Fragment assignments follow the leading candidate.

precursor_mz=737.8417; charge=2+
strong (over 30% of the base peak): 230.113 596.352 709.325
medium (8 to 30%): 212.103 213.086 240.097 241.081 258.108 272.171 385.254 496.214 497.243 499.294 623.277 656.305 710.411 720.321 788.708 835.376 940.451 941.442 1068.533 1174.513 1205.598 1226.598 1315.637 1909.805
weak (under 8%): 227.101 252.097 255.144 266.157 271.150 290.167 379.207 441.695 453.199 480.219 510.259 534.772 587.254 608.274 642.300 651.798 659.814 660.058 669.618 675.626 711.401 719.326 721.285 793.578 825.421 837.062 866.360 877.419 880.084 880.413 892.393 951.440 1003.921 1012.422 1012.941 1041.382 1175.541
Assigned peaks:
y2 +PR: 272.171
y3 +L: 385.254
y5 +GG: 499.294
y6 +P: 596.352
y2-NH3: 255.144
int PGG: 212.103
Suggested sequence: [Gln->pyro-Glu]-QYTGNSNMPGGLPR
Confidence: probable
Elemental formula: C62H95N19O21S
Error: +1.2 ppm
Intensity explained: 26%
Cleavages seen: 4 of 13
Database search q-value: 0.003
Taxon: Homo sapiens
Observed mass: 1473.669 Da
Order not fixed by the main ion series: Q1-M8, P13-R14

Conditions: The sample material stems from Homo sapiens. Sample conditions: material: cerebrospinal fluid. For digestion, trypsin was used. Tandem mass spectra were obtained on Q Exactive. Multiply charged fragments may be listed at their singly charged m/z, since the data were charge-deconvoluted.